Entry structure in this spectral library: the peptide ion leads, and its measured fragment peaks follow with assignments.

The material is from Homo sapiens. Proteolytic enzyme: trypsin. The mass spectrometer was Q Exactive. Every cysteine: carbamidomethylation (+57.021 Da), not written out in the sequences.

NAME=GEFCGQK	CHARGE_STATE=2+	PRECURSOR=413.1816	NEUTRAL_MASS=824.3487
Mass	norm. int.	Annotation
141.065	35.5
143.117	27.1
147.112	61.3	y1
158.092	11.5
159.076	48.7	a2
167.092	47.9
173.128	56.8
175.118	63.6
197.041	24.4
201.123	26.2
223.107	100.0
246.180	11.7
258.143	30.0	y2-NH3
265.118	66.0
275.171	12.7	y2
284.008	26.4
292.660	11.9
301.141	40.6
315.039	19.5
332.192	13.9	y3
357.682	33.3
359.190	11.5
406.209	11.1
444.251	28.4
472.211	12.6
473.283	18.6
492.223	46.4	y4
517.242	15.3
535.253	20.0
571.277	14.7
576.297	86.3
576.321	15.2
584.309	12.2
588.305	74.4
631.310	30.2
636.343	31.7
639.289	79.4	y5
664.293	47.2
702.357	35.2
830.444	87.7
//
Estimated probability: 0.99

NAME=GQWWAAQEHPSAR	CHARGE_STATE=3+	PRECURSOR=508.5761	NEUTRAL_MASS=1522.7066
Mass	norm. int.	Annotation
143.117	8.5
147.112	10.7
152.034	6.1
159.091	45.4	Imm-W
169.060	16.2	b2-NH3
170.060	3.7
175.086	3.5
175.118	16.4	y1
185.165	3.2
186.087	37.0	b2
197.127	4.2
199.180	5.7
201.123	10.5
214.097	11.2
239.088	3.9
303.176	5.1
313.151	4.0
327.145	9.3
331.163	3.5
345.168	4.9	internal WW-CO
373.166	5.8	internal WW
416.260	6.8
430.240	70.1	y4
529.346	6.3
537.235	4.4
567.300	26.6	y5
568.273	10.4
568.767	4.1
616.345	3.8
657.404	22.4
661.810	4.9
668.877	4.8
685.390	4.3
696.340	22.6	y6
756.468	4.2
824.398	18.3	y7
895.437	60.9	y8
966.472	100.0	y9
1152.556	31.5	y10
1338.626	6.5	y11
//
Estimated probability: 0.99

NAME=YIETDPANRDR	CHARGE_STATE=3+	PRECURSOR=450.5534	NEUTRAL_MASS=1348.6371
Mass	norm. int.	Annotation
147.112	3.3
175.118	12.9	y1
185.091	2.8
208.952	1.3
210.949	2.6
215.138	3.6	internal IE-CO
233.164	2.5
243.133	1.2	internal IE
249.159	24.3	a2
277.153	2.9	b2
285.008	1.2
288.202	4.3
320.918	2.4
322.914	2.5
355.067	6.4
363.024	1.1
364.027	1.3
373.207	3.3
422.206	1.2	y7++
441.249	1.9
452.219	4.3
472.732	4.1	y8++
473.230	4.4	y8++ M+1
543.257	2.3	y4-NH3
554.267	5.8	internal PANRD
574.282	1.8
593.246	1.8
614.295	1.6	y5-NH3
615.309	2.1
631.315	1.2	y5
638.275	3.8
711.351	9.8	y6-NH3
728.377	100.0	y6
899.383	1.1
899.502	43.8
901.489	18.6
1055.485	12.1	y9-H2O
1073.493	49.9	y9
1134.529	2.2
1186.579	13.2	y10
//
Estimated probability: 0.99